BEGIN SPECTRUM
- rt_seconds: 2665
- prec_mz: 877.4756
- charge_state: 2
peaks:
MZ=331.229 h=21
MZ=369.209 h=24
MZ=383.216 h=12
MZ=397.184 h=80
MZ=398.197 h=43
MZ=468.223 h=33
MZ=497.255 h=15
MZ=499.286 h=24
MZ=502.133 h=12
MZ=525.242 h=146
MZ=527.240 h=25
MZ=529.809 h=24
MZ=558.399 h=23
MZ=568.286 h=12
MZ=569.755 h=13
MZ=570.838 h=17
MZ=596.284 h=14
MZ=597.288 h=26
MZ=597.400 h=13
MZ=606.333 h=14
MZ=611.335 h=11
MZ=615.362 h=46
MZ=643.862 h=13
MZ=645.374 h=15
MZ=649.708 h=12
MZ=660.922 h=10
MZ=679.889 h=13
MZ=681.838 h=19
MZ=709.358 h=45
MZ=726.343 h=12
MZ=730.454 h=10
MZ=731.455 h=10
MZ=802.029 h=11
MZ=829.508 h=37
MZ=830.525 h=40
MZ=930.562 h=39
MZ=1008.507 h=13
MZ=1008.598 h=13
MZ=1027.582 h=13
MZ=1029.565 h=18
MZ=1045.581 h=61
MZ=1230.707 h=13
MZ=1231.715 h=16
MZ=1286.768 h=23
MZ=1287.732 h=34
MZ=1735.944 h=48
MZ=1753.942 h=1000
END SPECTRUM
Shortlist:
1. (-17.03)-QVWAGAIDTVGDKVLAK, 99%
Molecular formula: C80H128N20O24
Theoretical neutral mass: 1752.9410 Da
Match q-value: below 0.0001
Protein: Probable acrylyl-CoA reductase AcuI (acuI, P26646)
Protein's organism: Escherichia coli
Observed mass: 1752.937 Da
Identified fragments:
  331.229 y3
  558.399 y5
  730.454 y7
  829.508 y8
  930.562 y9
  1045.581 y10
  615.362 y12^2+
  643.862 y13^2+
  397.184 b3
  468.223 b4
  525.242 b5
  596.284 b6
  709.358 b7
  1027.582 y10-18
  570.838 y11-18^2+
  568.286 a6
  1753.942 precursor

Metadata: The study's record names Saccharomyces cerevisiae and Escherichia coli str. K-12 substr. W3110. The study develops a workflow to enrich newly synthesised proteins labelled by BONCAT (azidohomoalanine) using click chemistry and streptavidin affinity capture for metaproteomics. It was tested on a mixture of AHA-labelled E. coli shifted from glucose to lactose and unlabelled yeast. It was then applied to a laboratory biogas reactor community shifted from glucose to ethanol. Experimental condition: extract: newly synthesised protein eluate (amino acid-blocked streptavidin beads). Digestion: trypsin. Instrument: Bruker Daltonics timsTOF series.